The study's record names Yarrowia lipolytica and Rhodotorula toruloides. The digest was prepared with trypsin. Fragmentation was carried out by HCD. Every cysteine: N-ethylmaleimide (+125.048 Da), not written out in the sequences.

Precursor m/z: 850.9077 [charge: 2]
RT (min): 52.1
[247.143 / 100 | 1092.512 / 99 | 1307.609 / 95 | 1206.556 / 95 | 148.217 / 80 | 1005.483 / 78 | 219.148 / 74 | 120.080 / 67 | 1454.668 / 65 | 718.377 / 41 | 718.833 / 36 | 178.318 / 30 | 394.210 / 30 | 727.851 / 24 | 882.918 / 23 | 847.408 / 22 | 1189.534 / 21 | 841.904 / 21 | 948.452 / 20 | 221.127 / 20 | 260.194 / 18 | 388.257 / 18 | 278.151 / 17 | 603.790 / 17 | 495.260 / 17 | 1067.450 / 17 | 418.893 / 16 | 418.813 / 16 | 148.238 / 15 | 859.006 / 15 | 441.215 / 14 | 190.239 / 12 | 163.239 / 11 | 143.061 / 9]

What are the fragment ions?
260.19 (y(2)); 388.26 (y(4)); 718.38 (y(7)); 847.41 (y(8)); 948.45 (y(9)); 1005.48 (y(10)); 1092.51 (y(11)); 1206.56 (y(12)); 603.79 (y(12) 2+); 1307.61 (y(13)); 1454.67 (y(14)); 727.85 (y(14) 2+); 247.14 (b(2)); 394.21 (b(3)); 495.26 (b(4)); 1189.53 (y(12)-NH3); 718.83 (y(14)-H2O 2+); 219.15 (a(2)); 841.90 (precursor-H2O 2+); 120.08 (F immonium)

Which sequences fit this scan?
#1 VFFTNSGTESNEGALK | 99%

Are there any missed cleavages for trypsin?
The peptide contains none.

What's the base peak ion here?
For m/z 247.143, the assignment is b(2): the first 2 residues (VF), charge 1+.